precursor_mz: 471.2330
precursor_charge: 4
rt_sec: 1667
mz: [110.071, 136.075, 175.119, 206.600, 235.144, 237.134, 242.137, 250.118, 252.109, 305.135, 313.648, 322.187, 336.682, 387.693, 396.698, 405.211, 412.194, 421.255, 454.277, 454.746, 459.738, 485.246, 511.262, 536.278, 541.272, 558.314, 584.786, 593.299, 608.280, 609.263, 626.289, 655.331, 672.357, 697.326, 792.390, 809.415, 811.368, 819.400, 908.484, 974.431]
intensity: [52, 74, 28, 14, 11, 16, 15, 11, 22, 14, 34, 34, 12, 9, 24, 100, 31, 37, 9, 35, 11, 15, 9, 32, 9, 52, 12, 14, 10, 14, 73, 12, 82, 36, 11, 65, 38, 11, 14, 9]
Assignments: y6++ 405.211; y5 672.357; imm. Y 136.075; b5 626.289; y6 809.415; imm. H 110.071; y4 558.314; b7 811.368; y3 421.255; b6 697.326; y7++ 454.746; y2 322.187; b5++ 313.648; y8++ 536.278; b3 412.194; y1 175.119; y6-NH3++ 396.698; int HN 252.109; int VH 237.134; int NRVD 485.246; b3++ 206.600; y7 908.484; b5-NH3 609.263; y9++ 593.299; b5-NH3++ 305.135; y5-NH3 655.331; y9-NH3++ 584.786; y5++ 336.682; y6-NH3 792.390; b5-H2O 608.280; b4 511.262; b8 974.431
First choice: [+26.0157]-DNRVDANYVHNHVFR
Certainty: more likely than not

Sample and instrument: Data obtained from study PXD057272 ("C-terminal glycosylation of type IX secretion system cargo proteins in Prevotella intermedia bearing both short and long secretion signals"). The sample was taken from Prevotella intermedia ATCC 25611 = DSM 20706. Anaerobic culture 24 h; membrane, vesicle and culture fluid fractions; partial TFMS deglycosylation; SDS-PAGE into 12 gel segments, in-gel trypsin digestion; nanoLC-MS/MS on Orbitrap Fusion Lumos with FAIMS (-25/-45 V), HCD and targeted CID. Recorded for this sample: strain: ATCC 25611; medium: brain-heart infusion and tryptic soy broth with hemin, vitamin K and cysteine; time: 24 h growth. Proteins were proteolysed with trypsin. For these measurements the instrument was Orbitrap Fusion Lumos.